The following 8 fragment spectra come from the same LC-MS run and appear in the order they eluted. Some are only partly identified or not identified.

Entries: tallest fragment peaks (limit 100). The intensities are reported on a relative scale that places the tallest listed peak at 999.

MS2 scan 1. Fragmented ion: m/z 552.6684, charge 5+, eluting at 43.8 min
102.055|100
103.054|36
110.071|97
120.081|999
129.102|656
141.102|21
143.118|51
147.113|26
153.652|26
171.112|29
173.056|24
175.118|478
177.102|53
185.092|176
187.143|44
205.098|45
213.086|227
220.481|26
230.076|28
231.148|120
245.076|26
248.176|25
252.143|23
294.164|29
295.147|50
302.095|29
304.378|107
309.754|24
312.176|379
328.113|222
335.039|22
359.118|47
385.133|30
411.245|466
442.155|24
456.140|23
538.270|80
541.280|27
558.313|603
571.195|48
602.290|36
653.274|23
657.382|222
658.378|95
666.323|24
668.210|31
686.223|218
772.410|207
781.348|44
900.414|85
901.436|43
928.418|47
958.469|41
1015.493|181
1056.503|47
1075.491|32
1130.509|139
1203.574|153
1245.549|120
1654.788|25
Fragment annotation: -
Plausible peptides: unidentified

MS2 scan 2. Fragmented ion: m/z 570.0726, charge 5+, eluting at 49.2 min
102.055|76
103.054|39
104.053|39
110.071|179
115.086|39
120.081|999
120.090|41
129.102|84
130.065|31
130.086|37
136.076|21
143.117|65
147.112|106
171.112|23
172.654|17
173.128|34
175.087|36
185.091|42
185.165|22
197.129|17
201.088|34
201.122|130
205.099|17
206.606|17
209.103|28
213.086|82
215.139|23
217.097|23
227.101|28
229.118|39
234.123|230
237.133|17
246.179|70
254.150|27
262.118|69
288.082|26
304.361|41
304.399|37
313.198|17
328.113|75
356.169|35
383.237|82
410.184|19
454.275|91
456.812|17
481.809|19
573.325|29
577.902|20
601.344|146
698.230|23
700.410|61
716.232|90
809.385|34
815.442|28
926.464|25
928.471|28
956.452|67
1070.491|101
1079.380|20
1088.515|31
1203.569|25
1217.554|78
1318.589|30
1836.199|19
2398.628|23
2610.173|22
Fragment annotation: 147.112 is y1 +K, 246.179 is y2 +V, 383.237 is y3 +H, 454.275 is y4 +A, 601.344 is y5 +F, 201.122 is y5³⁺, 700.410 is y6 +V, 815.442 is y7 +D, 1203.569 is y11, 1318.589 is y12 +D, 262.118 is b2 +NF, 809.385 is b6, 1070.491 is b9 +GFG, 1217.554 is b10 +F, 129.102 is y1-H2O, 130.086 is y1-NH3, 926.464 is y8-H2O, 234.123 is a2, 185.091 is int. PD-CO, 197.129 is int. IT-H2O, 205.099 is int. GF, 209.103 is int. AH, 213.086 is int. PD, 215.139 is int. IT, 237.133 is int. HV, 288.082 is int. DDG, 328.113 is int. PDD, 356.169 is int. FAH, 102.055 is imm E, 110.071 is imm H, 120.081 is imm F
Plausible peptides: {"NFFE[+14.0157]EKGFGFITPDDGSEDVFAHVK": "30%", "NFFEE[+14.0157]KGFGFITPDDGSEDVFAHVK": "30%", "NFFEEK[+14.0157]GFGFITPDDGSEDVFAHVK": "25%"}

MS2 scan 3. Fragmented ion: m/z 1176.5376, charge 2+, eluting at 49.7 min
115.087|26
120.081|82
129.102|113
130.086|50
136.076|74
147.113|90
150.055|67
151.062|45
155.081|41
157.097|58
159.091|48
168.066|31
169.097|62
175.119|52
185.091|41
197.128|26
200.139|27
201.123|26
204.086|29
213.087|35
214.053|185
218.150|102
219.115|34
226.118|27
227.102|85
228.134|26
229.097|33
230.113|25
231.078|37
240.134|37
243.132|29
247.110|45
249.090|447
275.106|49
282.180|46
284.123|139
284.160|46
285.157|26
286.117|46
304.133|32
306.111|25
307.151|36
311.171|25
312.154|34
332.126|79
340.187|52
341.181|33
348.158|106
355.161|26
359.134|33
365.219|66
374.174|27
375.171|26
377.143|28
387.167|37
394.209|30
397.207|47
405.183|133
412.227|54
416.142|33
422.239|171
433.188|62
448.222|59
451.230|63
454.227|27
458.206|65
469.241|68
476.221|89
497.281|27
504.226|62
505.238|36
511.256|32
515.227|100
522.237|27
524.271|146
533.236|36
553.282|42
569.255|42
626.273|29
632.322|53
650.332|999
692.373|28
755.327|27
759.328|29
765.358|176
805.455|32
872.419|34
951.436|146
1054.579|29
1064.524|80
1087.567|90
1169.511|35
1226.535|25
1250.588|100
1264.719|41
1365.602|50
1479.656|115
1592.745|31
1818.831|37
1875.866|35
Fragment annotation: 147.113 is y1 +K, 218.150 is y2 +A, 365.219 is y3 +F, 422.239 is y4 +G, 553.282 is y5 +M, 650.332 is y6 +P, 765.358 is y7 +D, 951.436 is y8 +W, 1064.524 is y9 +I, 1250.588 is y11 +GE, 1365.602 is y12 +D, 1479.656 is y13 +N, 1592.745 is y14 +I, 1818.831 is y16 +PE, 1875.866 is y17 +G, 249.090 is b2 +TM[+15.9949], 348.158 is b3 +V, 405.183 is b4 +G, 476.221 is b5 +A, 533.236 is b6 +G, 759.328 is b8 +PE, 872.419 is b9 +I, 129.102 is y1-H2O, 130.086 is y1-NH3, 200.139 is y2-H2O, 201.123 is y2-NH3, 185.091 is b2-CH4SO, 231.078 is b2-H2O, 284.160 is b3-CH4SO, 341.181 is b4-CH4SO, 387.167 is b4-H2O, 458.206 is b5-H2O, 469.241 is b6-CH4SO, 515.227 is b6-H2O, 448.222 is a5, 155.081 is int. GP, 157.097 is int. VG, 213.087 is int. DP, 219.115 is int. FA, 226.118 is int. AGP, 227.102 is int. PE, 228.134 is int. IN, 243.132 is int. EI, 247.110 is int. M[+15.9949]V, 284.123 is int. GPE, 285.157 is int. VGAG, 304.133 is int. M[+15.9949]VG, 340.187 is int. PEI, 355.161 is int. AGPE, 375.171 is int. M[+15.9949]VGA, 397.207 is int. GPEI, 416.142 is int. NDGE, 433.188 is int. PMGF, 454.227 is int. PEIN, 504.226 is int. PMGFA, 569.255 is int. PEIND, 626.273 is int. PEINDG, 120.081 is imm F, 159.091 is imm W
Plausible peptides: {"TM[+15.9949]VGAGPEINDGEIWDPMGFAK isolated at M+1": "99%"}
Modified residues: oxidation on M2
Calculated mass: 2350.0610 Da
Protein match: Uncharacterized protein (PCOR1329_LOCUS17712, A0ABN9R597)

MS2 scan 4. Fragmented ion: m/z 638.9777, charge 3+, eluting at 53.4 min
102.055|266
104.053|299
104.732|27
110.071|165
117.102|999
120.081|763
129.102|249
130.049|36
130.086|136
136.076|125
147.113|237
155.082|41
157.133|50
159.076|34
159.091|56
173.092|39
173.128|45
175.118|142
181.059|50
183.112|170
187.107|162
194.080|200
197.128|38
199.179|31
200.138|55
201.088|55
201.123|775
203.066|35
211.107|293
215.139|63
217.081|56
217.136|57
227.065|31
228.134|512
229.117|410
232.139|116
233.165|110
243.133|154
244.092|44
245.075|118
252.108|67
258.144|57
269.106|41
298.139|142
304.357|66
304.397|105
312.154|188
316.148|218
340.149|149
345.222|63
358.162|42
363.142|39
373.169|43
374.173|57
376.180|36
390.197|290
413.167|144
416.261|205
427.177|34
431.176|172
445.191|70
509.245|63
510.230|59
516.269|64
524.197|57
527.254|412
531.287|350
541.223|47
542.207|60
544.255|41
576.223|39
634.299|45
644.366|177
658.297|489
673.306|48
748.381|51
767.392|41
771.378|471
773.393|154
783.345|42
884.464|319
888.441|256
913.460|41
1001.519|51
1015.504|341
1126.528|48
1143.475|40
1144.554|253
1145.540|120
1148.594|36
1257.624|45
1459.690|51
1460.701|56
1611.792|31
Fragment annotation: 147.113 is y1 +K, 390.197 is y3 +NE, 527.254 is y4 +H, 884.464 is y7 +LLM, 1015.504 is y8 +M, 1459.690 is y12, 228.134 is b2 +VQ, 658.297 is b6, 1144.554 is b10, 129.102 is y1-H2O, 130.086 is y1-NH3, 258.144 is y2-H2O, 373.169 is y3-NH3, 509.245 is y4-H2O, 510.230 is y4-NH3, 211.107 is b2-NH3, 200.138 is a2, 298.139 is int. N[+0.9840]LS-H2O, 316.148 is int. N[+0.9840]LS, 340.149 is int. DLE-H2O, 358.162 is int. DLE, 374.173 is int. LEM, 431.176 is int. N[+0.9840]LSD, 445.191 is int. SDLE, 102.055 is imm E, 104.053 is imm M, 110.071 is imm H, 1460.701 is y12 13C
Plausible peptides: {"VQN[+0.9840]LSDLEMLLMHNEK": "85%", "VQNLSDLEMLLMHNEK isolated at M+1": "5%"}
Modified residues: deamidation on N3
Calculated mass: 1913.9227 Da

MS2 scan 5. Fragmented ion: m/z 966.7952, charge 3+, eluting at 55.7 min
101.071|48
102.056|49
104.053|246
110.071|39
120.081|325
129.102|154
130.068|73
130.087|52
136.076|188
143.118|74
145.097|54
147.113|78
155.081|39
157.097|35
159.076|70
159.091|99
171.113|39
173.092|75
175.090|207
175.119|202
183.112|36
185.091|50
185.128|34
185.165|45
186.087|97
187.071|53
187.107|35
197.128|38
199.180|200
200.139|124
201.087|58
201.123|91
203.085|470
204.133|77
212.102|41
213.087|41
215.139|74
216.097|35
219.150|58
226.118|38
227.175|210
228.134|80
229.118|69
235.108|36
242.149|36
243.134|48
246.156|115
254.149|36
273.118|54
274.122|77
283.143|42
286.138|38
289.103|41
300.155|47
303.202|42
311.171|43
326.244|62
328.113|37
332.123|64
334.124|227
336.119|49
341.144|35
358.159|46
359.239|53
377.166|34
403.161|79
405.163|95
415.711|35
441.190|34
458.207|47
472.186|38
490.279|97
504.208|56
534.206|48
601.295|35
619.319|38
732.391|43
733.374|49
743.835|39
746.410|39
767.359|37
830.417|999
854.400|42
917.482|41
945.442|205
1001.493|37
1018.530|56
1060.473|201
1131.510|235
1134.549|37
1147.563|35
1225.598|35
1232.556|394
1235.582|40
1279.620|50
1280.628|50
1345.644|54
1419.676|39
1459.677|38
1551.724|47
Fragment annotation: -
Plausible peptides: unknown

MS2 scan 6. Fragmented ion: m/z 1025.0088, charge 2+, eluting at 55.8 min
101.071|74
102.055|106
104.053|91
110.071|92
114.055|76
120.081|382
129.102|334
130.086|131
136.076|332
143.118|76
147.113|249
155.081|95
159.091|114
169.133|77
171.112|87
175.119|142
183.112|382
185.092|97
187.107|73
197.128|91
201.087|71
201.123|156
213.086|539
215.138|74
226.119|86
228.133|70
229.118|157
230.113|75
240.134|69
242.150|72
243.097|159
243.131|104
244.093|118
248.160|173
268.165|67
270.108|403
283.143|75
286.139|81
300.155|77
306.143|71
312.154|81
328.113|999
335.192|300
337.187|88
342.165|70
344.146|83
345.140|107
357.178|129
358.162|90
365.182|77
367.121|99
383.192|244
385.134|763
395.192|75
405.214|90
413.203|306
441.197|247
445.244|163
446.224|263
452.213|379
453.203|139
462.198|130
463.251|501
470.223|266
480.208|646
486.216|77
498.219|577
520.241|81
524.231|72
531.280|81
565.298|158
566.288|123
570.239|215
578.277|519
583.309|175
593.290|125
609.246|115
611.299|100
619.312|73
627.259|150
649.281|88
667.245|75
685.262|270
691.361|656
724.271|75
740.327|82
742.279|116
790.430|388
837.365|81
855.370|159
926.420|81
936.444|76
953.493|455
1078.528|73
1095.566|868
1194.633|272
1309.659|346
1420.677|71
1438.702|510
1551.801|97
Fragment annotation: -
Plausible peptides: unassigned

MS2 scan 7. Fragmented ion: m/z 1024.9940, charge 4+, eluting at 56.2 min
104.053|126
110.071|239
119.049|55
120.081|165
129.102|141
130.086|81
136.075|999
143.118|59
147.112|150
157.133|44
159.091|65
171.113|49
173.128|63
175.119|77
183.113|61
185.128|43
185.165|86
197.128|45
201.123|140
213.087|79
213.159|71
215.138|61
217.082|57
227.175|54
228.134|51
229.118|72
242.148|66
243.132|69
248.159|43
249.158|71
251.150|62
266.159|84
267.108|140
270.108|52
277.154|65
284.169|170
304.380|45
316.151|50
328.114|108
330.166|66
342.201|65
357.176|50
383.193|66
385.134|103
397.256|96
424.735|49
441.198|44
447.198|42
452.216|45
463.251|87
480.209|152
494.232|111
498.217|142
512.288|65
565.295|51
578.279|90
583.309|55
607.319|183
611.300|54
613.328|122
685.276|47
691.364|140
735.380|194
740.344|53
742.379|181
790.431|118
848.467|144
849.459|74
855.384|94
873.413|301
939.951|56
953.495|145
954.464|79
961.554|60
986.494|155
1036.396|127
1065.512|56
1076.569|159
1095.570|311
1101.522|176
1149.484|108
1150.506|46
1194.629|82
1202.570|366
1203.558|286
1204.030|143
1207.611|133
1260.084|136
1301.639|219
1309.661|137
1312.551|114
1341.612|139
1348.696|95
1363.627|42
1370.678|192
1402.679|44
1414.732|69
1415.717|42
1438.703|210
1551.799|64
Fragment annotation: 147.112 is y1 +K, 284.169 is y2 +H, 397.256 is y3 +L, 512.288 is y4 +D, 613.328 is y5 +T, 742.379 is y6 +E, 873.413 is y7 +M, 986.494 is y8 +L, 1101.522 is y9 +D, 1202.570 is y10 +T, 1301.639 is y11 +V, 1414.732 is y12 +I, 1363.627 is y23²⁺, 267.108 is b2 +HE, 494.232 is b4 +NL, 607.319 is b5 +I, 735.380 is b6 +Q, 848.467 is b7 +I, 424.735 is b7²⁺, 961.554 is b8 +L, 1076.569 is b9 +D, 1207.611 is b10 +M, 1370.678 is b11 +Y, 1260.084 is b21²⁺, 1341.612 is b22²⁺ +Y, 129.102 is y1-H2O, 130.086 is y1-NH3, 266.159 is y2-H2O, 173.128 is int. VT-CO, 183.113 is int. VT-H2O, 185.165 is int. IV-CO, 201.123 is int. VT, 213.087 is int. PD, 213.159 is int. IV, 217.082 is int. TD, 227.175 is int. LI, 228.134 is int. NL, 229.118 is int. LD, 242.148 is int. IQ, 249.158 is int. IY-CO, 251.150 is int. LH, 277.154 is int. IY, 316.151 is int. VTD, 330.166 is int. TDL, 342.201 is int. ILD, 357.176 is int. ENL, 447.198 is int. PPDH, 104.053 is imm M, 110.071 is imm H, 120.081 is imm F, 136.075 is imm Y
Plausible peptides: {"HENLIQILDMYPPDHPDFDDIYIVTDLMETDLHK isolated at M+1": "99%"}
Modified residues: none
Calculated mass: 4094.9282 Da
Protein match: Mitogen-activated protein kinase (PCOR1329_LOCUS51119, A0ABN9USA2)

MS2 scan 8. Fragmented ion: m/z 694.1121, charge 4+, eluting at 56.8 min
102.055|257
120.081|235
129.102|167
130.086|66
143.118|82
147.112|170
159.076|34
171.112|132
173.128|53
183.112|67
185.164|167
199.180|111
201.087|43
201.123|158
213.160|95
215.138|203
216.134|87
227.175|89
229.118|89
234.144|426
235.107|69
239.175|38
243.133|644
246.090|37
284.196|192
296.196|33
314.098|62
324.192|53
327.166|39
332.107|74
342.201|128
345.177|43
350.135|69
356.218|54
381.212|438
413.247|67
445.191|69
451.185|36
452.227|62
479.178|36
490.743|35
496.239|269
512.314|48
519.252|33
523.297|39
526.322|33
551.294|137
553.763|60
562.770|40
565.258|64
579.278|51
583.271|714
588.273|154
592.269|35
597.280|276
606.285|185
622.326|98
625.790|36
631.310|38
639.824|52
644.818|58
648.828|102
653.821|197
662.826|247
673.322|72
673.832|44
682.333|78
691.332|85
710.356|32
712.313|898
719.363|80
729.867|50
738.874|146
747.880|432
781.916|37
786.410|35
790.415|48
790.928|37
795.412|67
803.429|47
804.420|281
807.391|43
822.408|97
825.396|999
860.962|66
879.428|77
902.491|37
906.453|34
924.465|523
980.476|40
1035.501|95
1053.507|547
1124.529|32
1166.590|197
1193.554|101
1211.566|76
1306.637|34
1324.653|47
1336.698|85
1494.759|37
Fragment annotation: -
Plausible peptides: unidentified

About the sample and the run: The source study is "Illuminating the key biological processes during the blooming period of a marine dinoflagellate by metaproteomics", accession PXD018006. Biological source: Prorocentrum donghaiense. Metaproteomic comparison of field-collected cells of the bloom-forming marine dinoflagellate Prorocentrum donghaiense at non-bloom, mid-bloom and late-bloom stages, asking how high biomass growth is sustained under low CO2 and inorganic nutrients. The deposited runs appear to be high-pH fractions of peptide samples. Sample details: material: cells (field phytoplankton); setting: coastal sea, dinoflagellate bloom area; extract: tryptic peptides, high-pH reversed-phase fraction. Proteins were digested with trypsin. The mass spectrometer used was Q Exactive HF, with HCD as the fragmentation method.